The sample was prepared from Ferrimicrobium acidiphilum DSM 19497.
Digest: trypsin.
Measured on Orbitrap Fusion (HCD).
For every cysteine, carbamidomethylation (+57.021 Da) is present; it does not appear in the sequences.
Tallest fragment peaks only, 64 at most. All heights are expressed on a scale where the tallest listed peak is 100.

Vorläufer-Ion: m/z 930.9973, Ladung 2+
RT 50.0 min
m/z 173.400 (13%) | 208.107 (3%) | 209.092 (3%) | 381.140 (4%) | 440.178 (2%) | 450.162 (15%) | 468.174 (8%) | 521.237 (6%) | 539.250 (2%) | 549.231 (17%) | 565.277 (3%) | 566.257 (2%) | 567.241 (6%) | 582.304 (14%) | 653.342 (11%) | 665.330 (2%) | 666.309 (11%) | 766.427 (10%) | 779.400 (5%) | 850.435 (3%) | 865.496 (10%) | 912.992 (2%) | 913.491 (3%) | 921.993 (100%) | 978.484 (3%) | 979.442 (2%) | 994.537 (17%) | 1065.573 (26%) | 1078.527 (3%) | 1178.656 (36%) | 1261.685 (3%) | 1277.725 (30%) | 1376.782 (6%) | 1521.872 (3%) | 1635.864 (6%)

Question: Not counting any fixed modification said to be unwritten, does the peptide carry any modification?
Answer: No.

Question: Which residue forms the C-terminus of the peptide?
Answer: Arginine [R].

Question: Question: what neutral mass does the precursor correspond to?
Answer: 1859.980 Da, found by subtracting 1.00728 from the m/z and multiplying the difference by 2.

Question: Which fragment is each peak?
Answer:
582.30: y4
653.34: y5
766.43: y6
865.50: y7
994.54: y8
1065.57: y9
1178.66: y10
1277.73: y11
1376.78: y12
1635.86: y15
565.28: y4-17
208.11: b2-18
209.09: b2-17
381.14: b4-17
468.17: b5-17
566.26: b6-18
567.24: b6-17
665.33: b7-18
666.31: b7-17
779.40: b8-17
850.44: b9-17
978.48: b10-18
1261.69: b13-18
921.99: precursor-18(2+)

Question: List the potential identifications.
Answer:
1. QPDGSVVLAEVLAPYFR	secure, 99%